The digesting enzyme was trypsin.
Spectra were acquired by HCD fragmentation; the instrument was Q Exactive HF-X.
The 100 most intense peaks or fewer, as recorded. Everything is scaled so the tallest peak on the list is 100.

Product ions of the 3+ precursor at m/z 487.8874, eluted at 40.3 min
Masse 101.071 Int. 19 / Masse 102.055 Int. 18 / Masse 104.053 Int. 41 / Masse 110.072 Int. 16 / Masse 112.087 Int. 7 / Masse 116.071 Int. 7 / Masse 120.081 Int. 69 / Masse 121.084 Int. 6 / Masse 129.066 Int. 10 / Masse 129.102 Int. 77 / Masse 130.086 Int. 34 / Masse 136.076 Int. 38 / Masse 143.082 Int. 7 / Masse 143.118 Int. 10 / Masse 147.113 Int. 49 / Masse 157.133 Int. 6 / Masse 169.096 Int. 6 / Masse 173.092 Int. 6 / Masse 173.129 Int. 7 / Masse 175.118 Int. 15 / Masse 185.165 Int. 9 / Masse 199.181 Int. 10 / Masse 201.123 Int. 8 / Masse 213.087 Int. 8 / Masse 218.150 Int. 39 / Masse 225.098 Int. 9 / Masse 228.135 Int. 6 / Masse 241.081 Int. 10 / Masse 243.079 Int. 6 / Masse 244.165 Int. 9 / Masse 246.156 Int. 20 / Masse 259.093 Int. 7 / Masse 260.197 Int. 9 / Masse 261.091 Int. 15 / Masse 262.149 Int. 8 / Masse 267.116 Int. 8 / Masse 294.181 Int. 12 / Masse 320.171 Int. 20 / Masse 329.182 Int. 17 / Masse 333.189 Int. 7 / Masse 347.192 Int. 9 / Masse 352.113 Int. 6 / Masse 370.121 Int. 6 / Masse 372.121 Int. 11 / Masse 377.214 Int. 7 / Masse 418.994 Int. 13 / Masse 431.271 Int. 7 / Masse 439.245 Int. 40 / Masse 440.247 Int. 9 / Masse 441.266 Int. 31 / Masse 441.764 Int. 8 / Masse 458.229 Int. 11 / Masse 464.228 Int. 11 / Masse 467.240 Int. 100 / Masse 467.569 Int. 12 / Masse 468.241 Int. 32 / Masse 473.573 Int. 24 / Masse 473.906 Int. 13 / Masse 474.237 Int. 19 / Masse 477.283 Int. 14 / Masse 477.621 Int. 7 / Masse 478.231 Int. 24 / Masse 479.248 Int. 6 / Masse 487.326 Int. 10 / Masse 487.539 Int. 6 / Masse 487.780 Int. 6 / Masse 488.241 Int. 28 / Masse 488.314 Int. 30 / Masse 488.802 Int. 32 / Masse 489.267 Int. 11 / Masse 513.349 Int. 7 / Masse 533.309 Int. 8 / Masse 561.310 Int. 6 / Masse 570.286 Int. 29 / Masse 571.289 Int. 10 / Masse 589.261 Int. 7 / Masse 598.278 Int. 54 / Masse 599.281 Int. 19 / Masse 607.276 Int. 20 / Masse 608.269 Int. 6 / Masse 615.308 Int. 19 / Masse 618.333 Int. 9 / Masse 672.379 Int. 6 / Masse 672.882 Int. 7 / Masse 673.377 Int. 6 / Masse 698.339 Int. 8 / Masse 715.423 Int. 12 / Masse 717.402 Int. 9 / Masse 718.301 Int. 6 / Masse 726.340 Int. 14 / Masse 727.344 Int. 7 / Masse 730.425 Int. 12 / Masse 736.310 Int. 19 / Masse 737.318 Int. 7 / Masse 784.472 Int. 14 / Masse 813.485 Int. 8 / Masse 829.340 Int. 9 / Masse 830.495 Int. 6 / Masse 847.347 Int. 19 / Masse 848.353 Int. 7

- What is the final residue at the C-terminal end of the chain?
  Residue: lysine (K).

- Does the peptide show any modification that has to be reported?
  No reportable modification.

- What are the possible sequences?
  RYFMQEEMEAK
Confidence: 99%

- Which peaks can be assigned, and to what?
  y1 +K (147.113), y2 +A (218.150), y3 +E (347.192), y4 +M (478.231), y5 +E (607.276), y6 +E (736.310), b2 +RY (320.171), b3 +F (467.240), b4 +M (598.278), b5 +Q (726.340), y1-H2O (129.102), y1-NH3 (130.086), y2-NH3 (201.123), y3-H2O (329.182), y5-H2O (589.261), y6-H2O (718.301), y7-NH3 (847.347), a3 (439.245), a4 (570.286), a5 (698.339), internal EE-H2O (241.081), internal EM-H2O (243.079), internal EE (259.093), internal EM (261.091), immonium Q (101.071), immonium E (102.055), immonium M (104.053), immonium R-NH3 (112.087), immonium F (120.081), immonium Y (136.076), immonium F+i (121.084), a3+i (440.247), b3+i (468.241), a4+i (571.289), b4+i (599.281), b5+i (727.344), y6+i (737.318), y7-NH3+i (848.353)

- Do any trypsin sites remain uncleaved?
  n = 1; after R1.

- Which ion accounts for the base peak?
  It is b3 at m/z 467.240: the first 3 residues (RYF), charge 1+.

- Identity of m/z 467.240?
  The annotation at m/z 467.240 is b3, which stands for the first 3 residues (RYF), charge 1+.

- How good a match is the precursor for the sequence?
  The error is -1.7 ppm, given a calculated m/z of 487.8882.